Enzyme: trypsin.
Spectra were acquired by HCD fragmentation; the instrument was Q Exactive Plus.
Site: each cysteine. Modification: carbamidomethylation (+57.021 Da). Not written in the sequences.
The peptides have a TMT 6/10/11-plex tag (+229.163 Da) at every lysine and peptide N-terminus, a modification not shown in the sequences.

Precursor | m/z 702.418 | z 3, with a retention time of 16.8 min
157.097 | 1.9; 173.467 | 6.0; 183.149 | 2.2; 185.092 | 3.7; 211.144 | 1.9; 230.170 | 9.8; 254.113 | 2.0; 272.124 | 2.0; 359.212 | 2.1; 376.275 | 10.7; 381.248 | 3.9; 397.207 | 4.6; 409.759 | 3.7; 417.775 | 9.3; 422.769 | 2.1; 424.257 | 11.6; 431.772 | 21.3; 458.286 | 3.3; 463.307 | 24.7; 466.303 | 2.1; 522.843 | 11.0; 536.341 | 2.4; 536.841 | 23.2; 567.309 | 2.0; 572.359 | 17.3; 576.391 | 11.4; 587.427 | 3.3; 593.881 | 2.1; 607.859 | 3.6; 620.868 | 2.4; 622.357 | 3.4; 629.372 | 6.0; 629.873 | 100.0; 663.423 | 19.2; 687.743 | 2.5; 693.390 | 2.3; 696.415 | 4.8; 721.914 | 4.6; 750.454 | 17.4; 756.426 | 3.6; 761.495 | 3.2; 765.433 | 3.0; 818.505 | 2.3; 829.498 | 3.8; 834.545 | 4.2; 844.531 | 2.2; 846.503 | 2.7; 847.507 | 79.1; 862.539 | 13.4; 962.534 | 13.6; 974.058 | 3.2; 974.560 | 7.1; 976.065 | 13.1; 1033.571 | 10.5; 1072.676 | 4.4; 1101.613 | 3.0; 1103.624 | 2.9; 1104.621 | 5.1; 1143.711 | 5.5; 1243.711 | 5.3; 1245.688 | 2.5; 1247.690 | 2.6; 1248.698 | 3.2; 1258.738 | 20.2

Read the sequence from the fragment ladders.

The neutral mass calculated from the precursor m/z 702.418 and charge 3+ is 2104.232 Da.

We read the y series from the C-terminus, starting from water plus a proton (19.018):
y1 376.275: +357.257 = K(+229.16)
y2 463.307: +87.032 = S
y3 576.391: +113.084 = L/I
y4 663.423: +87.032 = S
y5 750.454: +87.031 = S
y6 847.507: +97.053 = P
y7 962.534: +115.027 = D
y8 1033.571: +71.037 = A
y10 1243.711: +210.140 = tentatively L/I + P, order unknown
Last y -> MH+ (whole peptide): 861.53 = a gap, left open

b series, N-terminal end first, starting from the mass of a proton (1.007):
b1 587.427: +586.420 = K(+229.16) with the terminal +229.16
b3 761.495: +174.068 = tentatively S + S
b4 862.539: +101.044 = T
b6 1072.676: +210.137 = tentatively L/I + P, order unknown
b7 1143.711: +71.035 = A
b8 1258.738: +115.027 = D

Combined: K<gap 174.068>T<gap 210.137>ADPSSLSK. These steps give only the mass of each gap. I and L are not distinguished.

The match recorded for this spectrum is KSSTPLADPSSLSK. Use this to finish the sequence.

174.068 Da is SS, whose residues add up to 174.064.
210.137 Da is PL, whose residues add up to 210.137.
Total: 2104.235 Da calculated, 2104.232 Da from the precursor.

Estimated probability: 99%
Peaks accounted for: {"internal PS-CO": 157.097, "internal PL-CO": 183.149, "internal PS": 185.092, "internal PL": 211.144, "tag ion": 230.170, "internal PSS-H2O": 254.113, "internal PSS": 272.124, "y1": 376.275, "b3++": 381.248, "internal PLAD": 397.207, "b4-H2O++": 422.769, "y6++": 424.257, "b4++": 431.772, "y2": 463.307, "b6++": 536.841, "b7++": 572.359, "y3": 576.391, "b1": 587.427, "b8-H2O++": 620.868, "y10++": 622.357, "b8++": 629.873, "y4": 663.423, "parent-H2O+++": 696.415, "b10++": 721.914, "y5": 750.454, "b11-H2O++": 756.426, "b3": 761.495, "b11++": 765.433, "y6-H2O": 829.498, "a4": 834.545, "b4-H2O": 844.531, "y6": 847.507, "b4": 862.539, "y7": 962.534, "y8": 1033.571, "b6": 1072.676, "b7": 1143.711, "y10": 1243.711, "b8": 1258.738}